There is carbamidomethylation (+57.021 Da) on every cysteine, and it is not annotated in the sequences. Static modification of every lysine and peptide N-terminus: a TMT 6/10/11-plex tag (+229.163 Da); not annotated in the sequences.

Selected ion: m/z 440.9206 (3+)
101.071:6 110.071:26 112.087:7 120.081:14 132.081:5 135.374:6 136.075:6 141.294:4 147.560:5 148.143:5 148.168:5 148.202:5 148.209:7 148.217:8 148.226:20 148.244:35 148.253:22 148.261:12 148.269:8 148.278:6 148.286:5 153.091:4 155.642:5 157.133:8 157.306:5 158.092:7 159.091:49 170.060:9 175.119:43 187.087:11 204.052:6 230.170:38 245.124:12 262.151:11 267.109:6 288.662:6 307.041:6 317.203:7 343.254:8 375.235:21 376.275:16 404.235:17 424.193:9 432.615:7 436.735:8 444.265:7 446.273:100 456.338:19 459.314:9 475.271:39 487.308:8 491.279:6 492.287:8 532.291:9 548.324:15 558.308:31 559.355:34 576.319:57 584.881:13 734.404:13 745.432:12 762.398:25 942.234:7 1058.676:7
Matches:
1. SSATWLALSR (0.99)
Mods: only the fixed ones
Formula: C56[13C]4H98N15[15N]O17
Precursor mass error: -0.1 ppm
Cleavages seen: 9 of 9
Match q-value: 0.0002
Labelled peaks: immonium R-NH3 (112.087); y1-NH3 (158.092); immonium W (159.091); y1 (175.119); cleaved tag (230.170); y2-NH3 (245.124); y2 (262.151); b1 (317.203); y3 (375.235); b2 (404.235); y4 (446.273); b3 (475.271); a4 (548.324); b4-H2O (558.308); y5 (559.355); b4 (576.319); a5 (734.404); y6 (745.432); b5 (762.398)

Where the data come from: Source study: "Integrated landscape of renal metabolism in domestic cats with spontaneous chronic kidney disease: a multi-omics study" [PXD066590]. The sample is from Felis catus. Sample conditions: material: kidney medulla. Proteins were digested with trypsin. Instrument of acquisition: Orbitrap Fusion Lumos.